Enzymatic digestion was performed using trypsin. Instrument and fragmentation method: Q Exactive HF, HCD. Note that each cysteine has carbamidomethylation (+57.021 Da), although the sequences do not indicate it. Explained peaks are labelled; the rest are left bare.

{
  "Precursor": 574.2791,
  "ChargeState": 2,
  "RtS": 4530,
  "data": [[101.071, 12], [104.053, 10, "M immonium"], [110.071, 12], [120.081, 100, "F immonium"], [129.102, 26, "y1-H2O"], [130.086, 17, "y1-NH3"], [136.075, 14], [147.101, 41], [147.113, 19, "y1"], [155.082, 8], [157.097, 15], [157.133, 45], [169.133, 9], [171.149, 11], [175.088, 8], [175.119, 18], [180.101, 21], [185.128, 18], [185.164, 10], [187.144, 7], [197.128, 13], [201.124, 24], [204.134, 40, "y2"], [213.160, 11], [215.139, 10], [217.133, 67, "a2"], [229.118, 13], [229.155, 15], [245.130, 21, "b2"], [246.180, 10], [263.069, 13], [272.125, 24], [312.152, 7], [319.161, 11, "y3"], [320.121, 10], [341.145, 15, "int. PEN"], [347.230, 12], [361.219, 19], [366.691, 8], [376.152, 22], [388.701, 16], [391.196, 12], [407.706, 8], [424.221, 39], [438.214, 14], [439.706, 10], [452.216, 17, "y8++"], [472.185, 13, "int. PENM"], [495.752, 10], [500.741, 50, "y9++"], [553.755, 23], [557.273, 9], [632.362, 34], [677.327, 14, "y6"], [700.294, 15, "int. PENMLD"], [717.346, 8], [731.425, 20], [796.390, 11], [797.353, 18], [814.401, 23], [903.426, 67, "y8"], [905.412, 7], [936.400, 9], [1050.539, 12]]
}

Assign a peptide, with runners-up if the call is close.
FPPENMLDGK
Reliability: secure, 99%
Close rivals: none found